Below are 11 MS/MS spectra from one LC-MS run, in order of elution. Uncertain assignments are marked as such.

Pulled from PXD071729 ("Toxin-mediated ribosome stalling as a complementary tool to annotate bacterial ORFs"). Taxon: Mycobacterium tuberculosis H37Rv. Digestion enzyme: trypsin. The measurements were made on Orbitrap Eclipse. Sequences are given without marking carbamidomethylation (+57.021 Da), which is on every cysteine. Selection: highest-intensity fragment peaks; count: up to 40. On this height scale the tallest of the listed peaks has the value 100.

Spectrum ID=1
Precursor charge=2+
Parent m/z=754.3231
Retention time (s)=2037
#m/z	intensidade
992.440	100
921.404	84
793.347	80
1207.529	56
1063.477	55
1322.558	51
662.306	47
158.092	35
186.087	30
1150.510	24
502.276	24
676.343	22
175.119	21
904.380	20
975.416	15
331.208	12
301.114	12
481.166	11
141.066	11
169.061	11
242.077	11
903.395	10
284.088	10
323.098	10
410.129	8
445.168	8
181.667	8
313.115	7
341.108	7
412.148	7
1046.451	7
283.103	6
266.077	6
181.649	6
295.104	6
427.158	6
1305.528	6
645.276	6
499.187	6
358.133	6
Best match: NADGSAAQMCGNGVR
ID confidence: 0.99
Calculated mass: 1506.6304 Da; Mass error: +0.9 ppm; Backbone bonds with an ion: 11 of 14; From protein: Diaminopimelate epimerase (dapF, P9WP19); Organism: Mycobacterium tuberculosis
Fragment assignments: y1 +R = 175.119, y3 +GV = 331.208, y5 +GN = 502.276, y6 +C = 662.306, y7 +M = 793.347, y8 +Q = 921.404, y9 +A = 992.440, y10 +A = 1063.477, y11 +S = 1150.510, y12 +G = 1207.529, y13 +D = 1322.558, b2 +NA = 186.087, b3 +D = 301.114, b4 +G = 358.133, b5 +S = 445.168, y6-17 = 645.276, y8-17 = 904.380, y9-17 = 975.416, y10-17 = 1046.451, y13-17 = 1305.528, b2-17 = 169.061, b3-18 = 283.103, b3-17 = 284.088, b4-17 = 341.108, b5-18 = 427.158, a2 = 158.092

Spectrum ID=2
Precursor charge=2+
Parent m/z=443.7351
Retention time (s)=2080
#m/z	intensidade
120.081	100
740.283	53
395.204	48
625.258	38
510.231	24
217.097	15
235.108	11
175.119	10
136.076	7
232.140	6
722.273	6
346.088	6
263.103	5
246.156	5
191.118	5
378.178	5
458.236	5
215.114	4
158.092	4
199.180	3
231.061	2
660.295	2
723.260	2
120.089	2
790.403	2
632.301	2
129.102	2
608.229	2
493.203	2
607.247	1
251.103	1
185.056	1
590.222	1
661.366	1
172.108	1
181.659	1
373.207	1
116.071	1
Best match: ILSDPDAR
ID confidence: 0.90
Calculated mass: 885.4556 Da; Mass error: +0.1 ppm; Backbone bonds with an ion: 4 of 7; From protein: Possible resolvase (Rv0921, I6WZS4); Organism: Mycobacterium tuberculosis
Fragment assignments: y1 +R = 175.119, y2 +A = 246.156, y4 +PD = 458.236, y6 +SD = 660.295, y1-17 = 158.092, a2 = 199.180
Another precursor seems to contribute: FDDDYGR, 2+, precursor 444.18. Ions: y2 = 232.140, b2 = 263.103, y3 = 395.204, y4 = 510.231, y5 = 625.258, y6 = 740.283

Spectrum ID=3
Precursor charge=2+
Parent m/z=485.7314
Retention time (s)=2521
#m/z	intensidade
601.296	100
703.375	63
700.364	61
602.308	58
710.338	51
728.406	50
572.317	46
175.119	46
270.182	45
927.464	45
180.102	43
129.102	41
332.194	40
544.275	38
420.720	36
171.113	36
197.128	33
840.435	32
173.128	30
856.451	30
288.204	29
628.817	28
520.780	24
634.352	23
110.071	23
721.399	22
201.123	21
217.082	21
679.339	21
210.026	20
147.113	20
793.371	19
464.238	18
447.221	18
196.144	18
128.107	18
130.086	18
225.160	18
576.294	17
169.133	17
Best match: LM[Oxidation]AETFDK
ID confidence: 0.90
Calculated mass: 969.4477 Da; Mass error: +0.5 ppm; Backbone bonds with an ion: 2 of 7; From protein: Glutamate decarboxylase (gadB, I6YG46); Organism: Mycobacterium tuberculosis
Fragment assignments: y1 +K = 147.113, y6 = 710.338, y1-18 = 129.102, y1-17 = 130.086, y7-64 = 793.371, b2-64 = 197.128

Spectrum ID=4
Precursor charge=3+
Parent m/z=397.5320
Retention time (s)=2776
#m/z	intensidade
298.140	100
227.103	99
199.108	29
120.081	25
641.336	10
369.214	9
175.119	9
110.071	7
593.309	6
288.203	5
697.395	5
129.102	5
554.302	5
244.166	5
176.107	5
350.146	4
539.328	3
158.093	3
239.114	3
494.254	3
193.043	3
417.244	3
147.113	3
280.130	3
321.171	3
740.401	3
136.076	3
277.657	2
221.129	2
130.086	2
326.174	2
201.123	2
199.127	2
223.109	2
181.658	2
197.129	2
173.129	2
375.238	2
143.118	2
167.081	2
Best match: FTSDVSHELR
ID confidence: 0.99
Calculated mass: 1189.5728 Da; Mass error: +1.2 ppm; Backbone bonds with an ion: 6 of 9; From protein: Sensor histidine kinase MtrB (mtrB, P9WGK9); Organism: Mycobacterium tuberculosis
Fragment assignments: y1 +R = 175.119, y2 +L = 288.203, y3 +E = 417.244, y4 +H = 554.302, y4^2 = 277.657, y5 +S = 641.336, y5^2 = 321.171, y6 +V = 740.401, y1-17 = 158.093, a2 = 221.129, imm H = 110.071, imm F = 120.081

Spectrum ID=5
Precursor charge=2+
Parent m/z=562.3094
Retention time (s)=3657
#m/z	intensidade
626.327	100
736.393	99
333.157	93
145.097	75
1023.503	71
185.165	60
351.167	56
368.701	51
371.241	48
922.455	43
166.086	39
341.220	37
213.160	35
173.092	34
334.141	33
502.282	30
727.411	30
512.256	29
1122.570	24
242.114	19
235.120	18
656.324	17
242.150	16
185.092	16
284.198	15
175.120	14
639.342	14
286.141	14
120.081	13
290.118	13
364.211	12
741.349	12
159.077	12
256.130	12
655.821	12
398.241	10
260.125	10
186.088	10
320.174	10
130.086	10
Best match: LGLVDPPAGER
ID confidence: 0.90
Calculated mass: 1122.6033 Da; Mass error: +0.8 ppm; Backbone bonds with an ion: 4 of 10; From protein: Bifunctional glutamine synthetase adenylyltransferase/adenylyl-removing enzyme (glnE, P9WN27); Organism: Mycobacterium tuberculosis
Fragment assignments: y1 +R = 175.120, y6 = 626.327, y7 +D = 741.349, b3 +LGL = 284.198, y5-17 = 512.256
Another precursor seems to contribute: TATTGMVTGEPHMPVR, 3+, precursor 562.28. Ions: b2 = 173.092, y3 = 371.241, y4 = 502.282, y5 = 639.342, y6 = 736.393, y8 = 922.455, y9 = 1023.503, y10 = 1122.570

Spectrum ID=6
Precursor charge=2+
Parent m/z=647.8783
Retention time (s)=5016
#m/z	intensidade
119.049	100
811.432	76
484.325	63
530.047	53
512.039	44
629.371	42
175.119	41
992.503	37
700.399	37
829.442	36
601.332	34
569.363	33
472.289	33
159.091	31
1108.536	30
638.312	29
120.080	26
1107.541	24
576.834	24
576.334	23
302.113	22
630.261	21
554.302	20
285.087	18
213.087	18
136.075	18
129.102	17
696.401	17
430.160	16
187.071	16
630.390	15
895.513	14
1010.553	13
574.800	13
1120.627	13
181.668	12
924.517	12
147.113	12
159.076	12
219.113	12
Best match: [Acetyl]-TSLVRPDLPVR
ID confidence: 0.90
Calculated mass: 1293.7405 Da; Mass error: +1.2 ppm; Backbone bonds with an ion: 4 of 10; From protein: Possible oxidoreductase (Rv0044c, P71701); Organism: Mycobacterium tuberculosis
Fragment assignments: y1 +R = 175.119, y4 +LPV = 484.325, b6 = 696.401, b7 +D = 811.432, b8 +L = 924.517, b10 +PV = 1120.627, b2-18 = 213.087
Another precursor seems to contribute: WDYEVESPLR, 2+, precursor 647.31. Ions: b2 = 302.113, y4 = 472.289, y5 = 601.332, y6 = 700.399, y7 = 829.442, y8 = 992.503

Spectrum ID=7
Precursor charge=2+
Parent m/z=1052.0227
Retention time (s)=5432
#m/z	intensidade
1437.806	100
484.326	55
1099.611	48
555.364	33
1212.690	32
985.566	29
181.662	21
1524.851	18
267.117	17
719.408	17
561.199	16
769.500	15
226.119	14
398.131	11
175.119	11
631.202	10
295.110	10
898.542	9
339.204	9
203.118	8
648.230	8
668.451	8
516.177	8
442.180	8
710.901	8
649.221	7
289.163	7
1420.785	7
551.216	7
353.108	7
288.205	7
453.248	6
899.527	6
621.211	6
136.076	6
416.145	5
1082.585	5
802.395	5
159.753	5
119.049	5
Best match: EDGNYSPQLNSETLAPVLR
ID confidence: 0.99
Calculated mass: 2102.0280 Da; Mass error: +1.3 ppm; Backbone bonds with an ion: 13 of 18; From protein: Esterase Rv0045c (Rv0045c, I6XU97); Organism: Mycobacterium tuberculosis
Fragment assignments: y1 +R = 175.119, y2 +L = 288.205, y4 +PV = 484.326, y5 +A = 555.364, y6 +L = 668.451, y7 +T = 769.500, y8 +E = 898.542, y9 +S = 985.566, y10 +N = 1099.611, y11 +L = 1212.690, y13 +PQ = 1437.806, y13^2 = 719.408, y14 +S = 1524.851, b4 = 416.145, y10-17 = 1082.585, y13-17 = 1420.785, y13-17^2 = 710.901, b4-18 = 398.131, b5-18 = 561.199, b6-18 = 648.230, b6-17 = 649.221, PQ internal = 226.119, PQL internal = 339.204, PQLN internal = 453.248, imm Y = 136.076

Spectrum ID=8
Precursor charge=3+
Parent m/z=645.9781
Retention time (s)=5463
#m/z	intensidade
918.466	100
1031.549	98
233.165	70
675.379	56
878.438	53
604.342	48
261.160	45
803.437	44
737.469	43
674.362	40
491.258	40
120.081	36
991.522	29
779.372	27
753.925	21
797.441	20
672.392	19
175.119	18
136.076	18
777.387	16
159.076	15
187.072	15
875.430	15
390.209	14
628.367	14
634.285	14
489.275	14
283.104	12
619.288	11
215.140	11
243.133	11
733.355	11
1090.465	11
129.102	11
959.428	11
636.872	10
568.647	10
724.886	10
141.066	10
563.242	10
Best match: GEDDATPAFDKLDEALTK
ID confidence: 0.60
Fragment assignments: y12^2 = 674.362, y13^2 +T = 724.886, y16^2 +DDA = 875.430, b2 +GE = 187.072, y1-18 = 129.102, a2 = 159.076, imm F = 120.081
Another precursor seems to contribute: FLLDQAITSAGR, 2+, precursor 646.35. Ions: y1 = 175.119, b2 = 261.160, y4 = 390.209, y5 = 491.258, y6 = 604.342, y7 = 675.379, y8 = 803.437, y9 = 918.466, y10 = 1031.549

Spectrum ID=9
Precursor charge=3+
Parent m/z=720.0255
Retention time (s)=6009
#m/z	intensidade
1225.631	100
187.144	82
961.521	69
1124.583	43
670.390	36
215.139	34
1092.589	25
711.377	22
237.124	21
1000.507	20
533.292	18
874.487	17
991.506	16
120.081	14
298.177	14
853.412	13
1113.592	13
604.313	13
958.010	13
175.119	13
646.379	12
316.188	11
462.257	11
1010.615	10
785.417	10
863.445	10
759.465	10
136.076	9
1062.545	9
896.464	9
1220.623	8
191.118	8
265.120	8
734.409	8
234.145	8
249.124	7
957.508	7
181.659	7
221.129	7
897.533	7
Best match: TSASGDAGIDGIISQDPLGLDR
ID confidence: 0.60
Fragment assignments: y1 +R = 175.119, y6 = 670.390, y7 +D = 785.417, y9 +SQ = 1000.507, y10 +I = 1113.592
Another precursor seems to contribute: TLTYSDLLAEVSK, 2+, precursor 720.39. Ions: b2 = 215.139, y2 = 234.145, b3 = 316.188, y4 = 462.257, y5 = 533.292, y6 = 646.379, y7 = 759.465, y8 = 874.487, y9 = 961.521, y10 = 1124.583, y11 = 1225.631

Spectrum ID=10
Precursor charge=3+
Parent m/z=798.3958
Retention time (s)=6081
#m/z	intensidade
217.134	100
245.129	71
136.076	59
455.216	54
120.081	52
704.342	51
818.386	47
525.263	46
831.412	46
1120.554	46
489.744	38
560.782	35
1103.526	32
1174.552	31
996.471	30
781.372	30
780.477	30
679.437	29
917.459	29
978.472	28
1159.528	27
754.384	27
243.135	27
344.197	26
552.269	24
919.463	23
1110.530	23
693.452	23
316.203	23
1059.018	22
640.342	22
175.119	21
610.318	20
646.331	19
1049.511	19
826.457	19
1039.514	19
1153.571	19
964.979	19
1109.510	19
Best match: RASSPFGQFAAVADAVNPAVM[Oxidation]DR
ID confidence: 0.99
Calculated mass: 2392.1594 Da; Mass error: +2.6 ppm; Backbone bonds with an ion: 11 of 22; From protein: Uncharacterized oxidoreductase Rv1543 (Rv1543, P9WGS1); Organism: Mycobacterium tuberculosis
Fragment assignments: y1 +R = 175.119, y6 = 704.342, y7 +N = 818.386, y8 +V = 917.459, y10 +DA = 1103.526, y10^2 = 552.269, y11 +A = 1174.552, b6 = 646.331, b8 +GQ = 831.412, b9 +F = 978.472, b9^2 = 489.744, b10 +A = 1049.511, b10^2 = 525.263, b11 +A = 1120.554, b11^2 = 560.782, b12^2 +V = 610.318, y6-64 = 640.342, y7-64 = 754.384, y10-64 = 1039.514, y22-17^2 = 1110.530, PF-28 internal = 217.134, PF internal = 245.129, imm F = 120.081

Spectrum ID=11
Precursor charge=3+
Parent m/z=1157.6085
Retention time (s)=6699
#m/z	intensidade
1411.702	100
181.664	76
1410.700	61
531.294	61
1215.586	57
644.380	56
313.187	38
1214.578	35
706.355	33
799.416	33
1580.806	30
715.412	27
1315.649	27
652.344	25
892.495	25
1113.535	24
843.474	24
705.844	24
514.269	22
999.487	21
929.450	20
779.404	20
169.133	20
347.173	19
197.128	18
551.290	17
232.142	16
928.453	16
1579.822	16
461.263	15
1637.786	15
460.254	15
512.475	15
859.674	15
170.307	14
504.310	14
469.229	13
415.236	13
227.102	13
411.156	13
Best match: ALQFAIAQPNLSGPVNLTGPAPVTNAEFTTAFGR
ID confidence: 0.90
Calculated mass: 3469.7994 Da; Mass error: +1.2 ppm; Backbone bonds with an ion: 15 of 33; From protein: Epimerase family protein Rv2216 (Rv2216, P9WGP7); Organism: Mycobacterium tuberculosis
Fragment assignments: y2 +GR = 232.142, y5 +TAF = 551.290, y6 +T = 652.344, y7 +F = 799.416, y8 +E = 928.453, y9 +A = 999.487, y10 +N = 1113.535, y11 +T = 1214.578, y13 +PV = 1410.700, y13^2 = 705.844, y31^2 = 1579.822, b3 +ALQ = 313.187, b4 +F = 460.254, b5 +A = 531.294, b6 +I = 644.380, b7 +A = 715.412, b8 +Q = 843.474, b5-17 = 514.269, PV-28 internal = 169.133, PV internal = 197.128, QFA internal = 347.173, y13 isotope = 1411.702